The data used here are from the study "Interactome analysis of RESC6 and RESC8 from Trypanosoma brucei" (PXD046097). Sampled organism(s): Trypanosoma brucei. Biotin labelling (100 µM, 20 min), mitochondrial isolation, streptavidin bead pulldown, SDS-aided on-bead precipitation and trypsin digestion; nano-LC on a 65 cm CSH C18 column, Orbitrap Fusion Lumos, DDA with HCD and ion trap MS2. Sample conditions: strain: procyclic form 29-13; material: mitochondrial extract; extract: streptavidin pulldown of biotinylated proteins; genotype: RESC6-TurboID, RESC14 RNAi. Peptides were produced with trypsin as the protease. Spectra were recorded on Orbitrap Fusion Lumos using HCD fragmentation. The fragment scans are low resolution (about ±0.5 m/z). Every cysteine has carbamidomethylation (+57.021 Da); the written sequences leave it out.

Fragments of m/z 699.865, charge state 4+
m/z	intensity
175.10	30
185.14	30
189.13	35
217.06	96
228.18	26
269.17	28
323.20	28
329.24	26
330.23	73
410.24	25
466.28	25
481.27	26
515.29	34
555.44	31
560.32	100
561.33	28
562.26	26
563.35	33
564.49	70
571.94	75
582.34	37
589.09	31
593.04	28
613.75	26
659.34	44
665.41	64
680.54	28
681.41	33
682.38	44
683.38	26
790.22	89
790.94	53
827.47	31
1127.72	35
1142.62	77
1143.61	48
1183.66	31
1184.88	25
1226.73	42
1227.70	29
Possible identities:
* SEIVPQSIRPPTSYVPNHETFLER - fairly confident
Modified residues: none | Monoisotopic mass: 2795.4242 Da | Cleavages seen: 8 of 23 | Source protein: Small ribosomal subunit protein mS41 (Tb10.26.0750, Q389L3) | Organism: Trypanosoma brucei | Observed mass: 2795.431 Da | Order not fixed by the main ion series: S1-E2, P5-V15, P16-N17, H18-E19, F21-E23
Annotated peaks:
175.10	30	y1
185.14	30	n/a
189.13	35	a2
217.06	96	b2
228.18	26	n/a
269.17	28	n/a
323.20	28	n/a
329.24	26	n/a
330.23	73	b3
410.24	25	n/a
466.28	25	y7^2
481.27	26	n/a
515.29	34	n/a
555.44	31	n/a
560.32	100	n/a
561.33	28	n/a
562.26	26	n/a
563.35	33	n/a
564.49	70	y4
571.94	75	y9^2
582.34	37	n/a
589.09	31	n/a
593.04	28	n/a
613.75	26	n/a
659.34	44	n/a
665.41	64	y5
680.54	28	n/a
681.41	33	n/a
682.38	44	n/a
683.38	26	n/a
790.22	89	y20^3
790.94	53	n/a
827.47	31	n/a
1127.72	35	n/a
1142.62	77	y9
1143.61	48	y9 13C
1183.66	31	n/a
1184.88	25	n/a
1226.73	42	n/a
1227.70	29	n/a